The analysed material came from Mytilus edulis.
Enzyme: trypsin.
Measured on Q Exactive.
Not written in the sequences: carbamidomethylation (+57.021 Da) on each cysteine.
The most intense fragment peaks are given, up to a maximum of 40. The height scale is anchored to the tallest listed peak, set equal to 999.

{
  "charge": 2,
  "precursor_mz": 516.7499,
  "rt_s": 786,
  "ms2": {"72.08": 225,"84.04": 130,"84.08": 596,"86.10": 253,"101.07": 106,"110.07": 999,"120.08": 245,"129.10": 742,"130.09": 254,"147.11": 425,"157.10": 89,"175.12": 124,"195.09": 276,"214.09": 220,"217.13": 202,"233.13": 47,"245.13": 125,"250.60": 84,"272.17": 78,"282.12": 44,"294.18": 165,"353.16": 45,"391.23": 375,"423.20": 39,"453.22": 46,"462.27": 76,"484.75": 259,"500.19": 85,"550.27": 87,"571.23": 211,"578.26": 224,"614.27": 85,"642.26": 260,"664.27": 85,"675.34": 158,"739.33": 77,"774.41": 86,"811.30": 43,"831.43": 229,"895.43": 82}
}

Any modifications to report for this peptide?
Yes, the peptide bears oxidation on M5.

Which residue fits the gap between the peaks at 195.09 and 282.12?
The gap equals 87.03 and corresponds to serine (S), which has a residue mass of 87.03.

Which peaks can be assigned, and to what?
84.08 [Imm-K-NH3], 110.07 [Imm-H], 120.08 [Imm-F], 129.10 [y1-H2O+], 130.09 [y1-NH3+], 147.11 [y1+], 195.09 [b2+], 217.13 [int PF-CO], 245.13 [int PF], 250.60 [b5++], 282.12 [b3+], 294.18 [y2+], 353.16 [b4+], 391.23 [y3+], 462.27 [y4+], 484.75 [parent-CH4SO++], 500.19 [b5+], 571.23 [b6+], 578.26 [b7-CH4SO+], 614.27 [a7+], 642.26 [b7+], 774.41 [y8-CH4SO+], 831.43 [y9-CH4SO+], 895.43 [y9+]

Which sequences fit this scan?
HGSAM(ox)AAPFK, probability 99%

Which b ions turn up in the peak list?
b2, b3, b4, b5, b6 and b7.

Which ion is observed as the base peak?
m/z 110.07, ion Imm-H, the immonium ion of histidine.

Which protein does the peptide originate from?
Ig-like domain-containing protein (MEDL_46738, A0A8S3TW36), residues 105 to 114.

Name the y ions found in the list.
y1, y2, y3, y4 and y9.